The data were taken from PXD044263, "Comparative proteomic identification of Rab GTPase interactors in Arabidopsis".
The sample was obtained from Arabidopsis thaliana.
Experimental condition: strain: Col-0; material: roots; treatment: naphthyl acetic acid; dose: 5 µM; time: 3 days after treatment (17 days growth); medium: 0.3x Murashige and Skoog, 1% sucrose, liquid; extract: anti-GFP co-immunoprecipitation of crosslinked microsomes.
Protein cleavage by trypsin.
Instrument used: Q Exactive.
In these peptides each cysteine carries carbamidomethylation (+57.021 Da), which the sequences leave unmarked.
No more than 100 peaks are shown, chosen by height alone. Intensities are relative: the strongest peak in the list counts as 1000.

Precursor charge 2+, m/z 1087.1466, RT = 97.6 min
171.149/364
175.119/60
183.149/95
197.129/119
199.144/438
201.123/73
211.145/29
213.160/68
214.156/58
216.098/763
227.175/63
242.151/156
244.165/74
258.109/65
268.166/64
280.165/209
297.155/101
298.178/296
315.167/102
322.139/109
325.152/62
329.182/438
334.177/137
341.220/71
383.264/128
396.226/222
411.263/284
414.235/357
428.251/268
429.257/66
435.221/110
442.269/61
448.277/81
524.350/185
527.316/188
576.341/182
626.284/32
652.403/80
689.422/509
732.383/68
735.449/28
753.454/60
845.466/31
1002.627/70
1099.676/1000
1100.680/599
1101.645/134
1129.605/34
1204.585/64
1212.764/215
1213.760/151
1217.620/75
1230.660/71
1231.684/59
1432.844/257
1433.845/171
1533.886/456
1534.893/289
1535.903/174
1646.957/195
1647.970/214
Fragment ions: 448.277 (y4); 576.341 (y5); 689.422 (y6); 1002.627 (y9); 1099.676 (y10); 1212.764 (y11); 1432.844 (y13); 1533.886 (y14); 1646.957 (y15); 199.144 (b2); 414.235 (b4); 527.316 (b5); 268.166 (b3-H2O); 396.226 (b4-H2O); 171.149 (a2); 183.149 (internal-LP-CO); 201.123 (internal-SL); 211.145 (internal-LP); 214.156 (internal-QI-CO); 216.098 (internal-SQ); 227.175 (internal-II); 242.151 (internal-QI); 280.165 (internal-LPS-H2O); 297.155 (internal-VSQ-H2O); 298.178 (internal-LPS); 315.167 (internal-VSQ); 322.139 (internal-TGY); 329.182 (internal-SQI); 334.177 (internal-GYL); 411.263 (internal-LPSL); 428.251 (internal-VSQI); 435.221 (internal-ITGY); 442.269 (internal-SQII); 652.403 (internal-PSLILQ); 429.257 (internal-VSQI isotope); 1100.680 (y10 isotope); 1213.760 (y11 isotope); 1433.845 (y13 isotope); 1534.893 (y14 isotope); 1535.903 (y14 2nd isotope); 1647.970 (y15 isotope)
Leading candidate: VVSQIITGYLPSLILQTSLK
Confidence: 0.99
Calculated mass: 2172.2770 Da; Share of listed intensity explained: 87%; Bonds covered: 11 of 19; Observed mass: 2172.279 Da